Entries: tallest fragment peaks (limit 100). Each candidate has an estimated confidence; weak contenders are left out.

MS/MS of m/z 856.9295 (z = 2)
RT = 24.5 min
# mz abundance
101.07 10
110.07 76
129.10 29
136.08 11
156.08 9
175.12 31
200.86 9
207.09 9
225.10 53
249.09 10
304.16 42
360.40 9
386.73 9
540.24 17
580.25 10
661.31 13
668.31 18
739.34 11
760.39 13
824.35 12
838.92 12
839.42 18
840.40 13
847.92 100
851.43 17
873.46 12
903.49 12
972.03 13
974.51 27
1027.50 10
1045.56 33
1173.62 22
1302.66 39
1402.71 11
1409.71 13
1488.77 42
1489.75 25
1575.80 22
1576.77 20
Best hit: HSSVEQATLVEIDER [almost certain, 99%]
PTMs: none | Molecular formula: C71H117N21O28 | Monoisotopic mass: 1711.8377 Da | Precursor error: +3.9 ppm | Share of listed intensity explained: 68% | Bonds covered: 10 of 14 | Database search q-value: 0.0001 | Order not fixed by the main ion series: S3-V4, T8-L9, E11-D13
Ions assigned:
847.92,precursor-H2O²⁺
110.07,imm(H)
225.10,b2
1488.77,y13
304.16,y2
1302.66,y11
1045.56,y9
175.12,y1
974.51,y8
1575.80,y14
1173.62,y10
668.31,b6
540.24,b5
1409.71,b13
661.31,y5
760.39,y6
739.34,b7
101.07,imm(Q)
207.09,b2-H2O

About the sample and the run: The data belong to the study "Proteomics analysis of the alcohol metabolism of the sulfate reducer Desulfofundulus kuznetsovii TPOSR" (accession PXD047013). The sample was sourced from Desulfofundulus sp. TPOSR. Recorded for this sample: strain: TPOSR (DSM 110707); genome: GCF_011393055.1; material: cells; treatment: lactate (20 mM) as electron donor; time: mid-exponential phase. Proteins were proteolysed with trypsin. The fragmentation method was HCD, and the measurements were made on Orbitrap Exploris 480.